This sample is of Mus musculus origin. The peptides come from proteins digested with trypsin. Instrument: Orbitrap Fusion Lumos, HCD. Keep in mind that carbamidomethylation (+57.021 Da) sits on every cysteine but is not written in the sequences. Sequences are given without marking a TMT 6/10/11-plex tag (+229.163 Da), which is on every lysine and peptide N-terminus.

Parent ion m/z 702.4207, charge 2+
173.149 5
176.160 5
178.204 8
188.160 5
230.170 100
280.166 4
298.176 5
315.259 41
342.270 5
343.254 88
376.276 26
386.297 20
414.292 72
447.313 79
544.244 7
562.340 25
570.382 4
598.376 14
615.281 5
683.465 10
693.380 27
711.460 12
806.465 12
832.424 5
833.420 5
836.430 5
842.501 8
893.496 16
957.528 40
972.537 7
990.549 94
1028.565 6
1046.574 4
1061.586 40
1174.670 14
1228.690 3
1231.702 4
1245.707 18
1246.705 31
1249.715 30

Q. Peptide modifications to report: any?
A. Negative.

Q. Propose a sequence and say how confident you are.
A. LAPSLMDAK (confident)

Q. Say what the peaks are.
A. 230.17 (whole tag); 280.17 (int PSL-H2O); 298.18 (int PSL); 315.26 (a1); 343.25 (b1); 376.28 (y1); 386.30 (a2); 414.29 (b2); 447.31 (y2); 544.24 (int PSLMD); 562.34 (y3); 570.38 (a4); 598.38 (b4); 615.28 (int PSLMDA); 683.47 (a5); 693.38 (y4); 711.46 (b5); 806.47 (y5); 842.50 (b6); 893.50 (y6); 957.53 (b7); 972.54 (y7-H2O); 990.55 (y7); 1028.57 (b8); 1061.59 (y8)

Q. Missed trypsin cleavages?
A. Zero missed sites.